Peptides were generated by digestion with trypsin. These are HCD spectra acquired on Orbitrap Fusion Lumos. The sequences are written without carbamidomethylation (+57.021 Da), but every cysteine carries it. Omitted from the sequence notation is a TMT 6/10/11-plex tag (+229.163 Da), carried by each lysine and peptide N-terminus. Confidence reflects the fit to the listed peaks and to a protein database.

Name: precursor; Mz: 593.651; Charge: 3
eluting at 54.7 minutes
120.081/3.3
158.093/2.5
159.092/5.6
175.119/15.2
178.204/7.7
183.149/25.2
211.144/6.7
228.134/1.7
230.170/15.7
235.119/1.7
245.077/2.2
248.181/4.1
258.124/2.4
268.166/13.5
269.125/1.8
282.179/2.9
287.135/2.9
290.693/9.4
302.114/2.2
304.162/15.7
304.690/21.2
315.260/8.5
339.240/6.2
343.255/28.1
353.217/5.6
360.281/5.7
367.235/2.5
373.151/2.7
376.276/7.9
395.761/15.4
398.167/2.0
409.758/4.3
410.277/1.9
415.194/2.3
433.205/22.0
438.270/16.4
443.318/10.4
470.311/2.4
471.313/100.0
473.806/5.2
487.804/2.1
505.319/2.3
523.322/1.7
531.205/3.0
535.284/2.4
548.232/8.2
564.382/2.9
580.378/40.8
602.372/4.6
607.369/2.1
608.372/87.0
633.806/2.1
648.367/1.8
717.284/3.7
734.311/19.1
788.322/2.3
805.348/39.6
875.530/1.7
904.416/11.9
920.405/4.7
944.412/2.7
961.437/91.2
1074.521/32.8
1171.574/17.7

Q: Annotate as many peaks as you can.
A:
y1 +R: 175.119
y2 +E: 304.162
y3 +E: 433.205
y4 +D: 548.232
y5 +W: 734.311
y6 +A: 805.348
y7 +V: 904.416
y8 +G: 961.437
y9 +L: 1074.521
y10 +P: 1171.574
b1 +L: 343.255
b2 +Q: 471.313
b3 +H: 608.372
b3^2: 304.690
b4^2 +P: 353.217
b5^2 +L: 409.758
b6 +G: 875.530
b6^2: 438.270
b7^2 +V: 487.804
b8^2 +A: 523.322
y1-NH3: 158.093
y2-NH3: 287.135
y3-H2O: 415.194
y4-NH3: 531.205
y5-NH3: 717.284
y6-NH3: 788.322
y8-NH3: 944.412
a1: 315.260
a2: 443.318
a3: 580.378
internal-PL-CO: 183.149
internal-PL: 211.144
internal-GVA: 228.134
internal-HP: 235.119
internal-DE: 245.077
internal-AW: 258.124
internal-PLG: 268.166
internal-WD: 302.114
internal-PLGV: 367.235
internal-AWD: 373.151
imm. W: 159.092
whole tag: 230.170

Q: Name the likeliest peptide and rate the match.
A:
1. LQHPLGVAWDEER 99%

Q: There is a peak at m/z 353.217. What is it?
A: mz=353.217; ion=b4^2; description=the first 4 residues (LQHP), charge 2+

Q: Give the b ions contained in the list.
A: b1, b2, b3, b4, b5, b6, b7 and b8.

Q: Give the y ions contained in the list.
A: y1, y2, y3, y4, y5, y6, y7, y8, y9 and y10.